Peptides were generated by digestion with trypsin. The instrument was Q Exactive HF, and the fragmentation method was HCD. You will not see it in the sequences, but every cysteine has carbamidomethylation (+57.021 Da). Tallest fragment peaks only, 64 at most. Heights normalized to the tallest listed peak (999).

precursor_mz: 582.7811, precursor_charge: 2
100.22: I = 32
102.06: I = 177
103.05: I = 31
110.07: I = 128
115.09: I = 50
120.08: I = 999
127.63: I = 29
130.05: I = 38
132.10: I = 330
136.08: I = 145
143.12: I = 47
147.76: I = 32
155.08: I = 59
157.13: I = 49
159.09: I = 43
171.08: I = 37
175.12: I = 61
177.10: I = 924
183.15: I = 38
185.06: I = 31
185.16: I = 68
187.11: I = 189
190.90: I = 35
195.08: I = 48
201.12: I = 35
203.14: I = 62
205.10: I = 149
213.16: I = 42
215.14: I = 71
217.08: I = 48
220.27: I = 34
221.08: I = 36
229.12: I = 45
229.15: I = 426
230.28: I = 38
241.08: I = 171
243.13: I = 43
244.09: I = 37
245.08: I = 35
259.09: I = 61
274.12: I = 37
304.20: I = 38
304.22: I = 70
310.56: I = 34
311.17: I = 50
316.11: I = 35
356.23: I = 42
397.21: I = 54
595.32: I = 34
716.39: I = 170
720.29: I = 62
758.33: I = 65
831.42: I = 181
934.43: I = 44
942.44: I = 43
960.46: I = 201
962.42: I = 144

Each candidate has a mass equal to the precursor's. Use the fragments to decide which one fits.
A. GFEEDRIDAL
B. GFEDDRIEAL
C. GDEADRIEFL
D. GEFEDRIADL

B, sequence GFEDDRIEAL.

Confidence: firm
Annotated peaks: 132.10 (y1), 203.14 (y2), 716.39 (y6), 831.42 (y7), 960.46 (y8), 205.10 (b2), 720.29 (b6), 962.42 (b8), 177.10 (a2), 934.43 (a8), 215.14 (internal-IE-CO), 217.08 (internal-ED-CO), 243.13 (internal-IE), 245.08 (internal-ED), 102.06 (Imm-E), 120.08 (Imm-F)